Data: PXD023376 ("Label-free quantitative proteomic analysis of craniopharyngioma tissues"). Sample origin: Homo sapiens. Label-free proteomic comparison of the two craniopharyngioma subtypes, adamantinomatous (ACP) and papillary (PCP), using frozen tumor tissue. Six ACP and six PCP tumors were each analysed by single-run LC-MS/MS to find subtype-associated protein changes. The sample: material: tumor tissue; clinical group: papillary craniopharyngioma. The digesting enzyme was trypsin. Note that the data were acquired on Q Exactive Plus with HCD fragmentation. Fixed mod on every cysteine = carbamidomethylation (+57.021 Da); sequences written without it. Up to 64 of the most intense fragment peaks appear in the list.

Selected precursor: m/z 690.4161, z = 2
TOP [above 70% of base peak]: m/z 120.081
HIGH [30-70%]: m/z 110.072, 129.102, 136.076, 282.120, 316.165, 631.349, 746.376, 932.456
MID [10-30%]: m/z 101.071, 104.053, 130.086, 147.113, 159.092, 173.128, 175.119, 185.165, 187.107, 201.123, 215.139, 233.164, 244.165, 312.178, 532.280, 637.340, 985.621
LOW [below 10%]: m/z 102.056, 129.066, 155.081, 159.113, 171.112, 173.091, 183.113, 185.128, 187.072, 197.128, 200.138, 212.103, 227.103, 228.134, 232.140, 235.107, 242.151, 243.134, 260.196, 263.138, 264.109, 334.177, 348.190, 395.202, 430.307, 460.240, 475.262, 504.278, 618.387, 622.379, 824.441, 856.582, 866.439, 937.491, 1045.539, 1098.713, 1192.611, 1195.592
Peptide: SGHLETVILGLLK [99%]
Modifications: none
Molecular formula: C63H110N16O18
Calculated monoisotopic mass: 1378.8184 Da
Precursor mass error: -0.5 ppm
Share of listed intensity explained: 25%
Measured neutral mass: 1378.818 Da
Stretches of unproven order: S1-G2, T6-L9
Peak identities: {"110.072": "immonium H", "282.120": "b3", "129.102": "y1-18", "147.113": "y1", "130.086": "y1-17", "985.621": "y9", "260.196": "y2", "856.582": "y8", "102.056": "immonium E", "1098.713": "y10", "504.278": "b10(2+)", "618.387": "y11(2+)", "395.202": "b4", "264.109": "b3-18", "430.307": "y4"}